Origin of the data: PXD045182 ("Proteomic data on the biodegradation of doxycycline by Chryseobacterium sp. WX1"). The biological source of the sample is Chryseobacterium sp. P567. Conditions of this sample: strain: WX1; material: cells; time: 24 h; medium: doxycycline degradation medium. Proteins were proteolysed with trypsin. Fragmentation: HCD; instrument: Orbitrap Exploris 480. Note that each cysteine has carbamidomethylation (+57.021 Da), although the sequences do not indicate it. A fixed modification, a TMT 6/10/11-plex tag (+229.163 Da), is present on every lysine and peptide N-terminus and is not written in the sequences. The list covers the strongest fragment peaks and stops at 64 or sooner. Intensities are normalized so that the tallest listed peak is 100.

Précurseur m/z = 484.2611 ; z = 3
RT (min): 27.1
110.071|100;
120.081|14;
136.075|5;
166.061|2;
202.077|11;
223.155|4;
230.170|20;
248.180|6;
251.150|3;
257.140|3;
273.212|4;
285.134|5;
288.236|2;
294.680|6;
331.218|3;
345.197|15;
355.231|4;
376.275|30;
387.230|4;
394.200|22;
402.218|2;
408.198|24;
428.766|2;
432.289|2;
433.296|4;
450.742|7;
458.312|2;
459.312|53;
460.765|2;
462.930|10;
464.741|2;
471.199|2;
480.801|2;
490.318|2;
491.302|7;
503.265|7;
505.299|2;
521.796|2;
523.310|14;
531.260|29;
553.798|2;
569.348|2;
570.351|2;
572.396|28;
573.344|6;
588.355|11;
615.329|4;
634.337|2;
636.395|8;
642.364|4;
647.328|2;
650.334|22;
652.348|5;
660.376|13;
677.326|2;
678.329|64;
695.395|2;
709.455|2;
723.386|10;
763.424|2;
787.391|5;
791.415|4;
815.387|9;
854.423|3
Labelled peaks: {"376.275": "y1 +K", "523.310": "y2 +M[Oxidation]", "636.395": "y3 +I", "387.230": "y4(2+) +H", "460.765": "y5(2+) +F", "553.798": "y7(2+) +GE", "345.197": "b1 +N[Deamidated]", "402.218": "b2 +G", "531.260": "b3 +E", "678.329": "b4 +F", "815.387": "b5 +H", "408.198": "b5(2+)", "464.741": "b6(2+) +I", "459.312": "y2-CH4SO", "505.299": "y2-H2O", "572.396": "y3-CH4SO", "709.455": "y4-CH4SO", "355.231": "y4-CH4SO(2+)", "428.766": "y5-CH4SO(2+)", "521.796": "y7-CH4SO(2+)", "503.265": "a3", "650.334": "a4", "787.391": "a5", "462.930": "p-CH4SO(3+)", "223.155": "HI-CO internal", "251.150": "HI internal", "257.140": "FH-CO internal", "285.134": "FH internal", "471.199": "GEFH internal", "110.071": "immonium H", "120.081": "immonium F", "230.170": "intact tag"}
Sequences that fit:
1. N[Deamidated]GEFHIM[Oxidation]K: confident
Mods: deamidation on N1 and oxidation on M7 | Explained intensity: 76% | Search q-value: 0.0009 | Observed mass: 1449.761 Da | Stretches of unproven order: none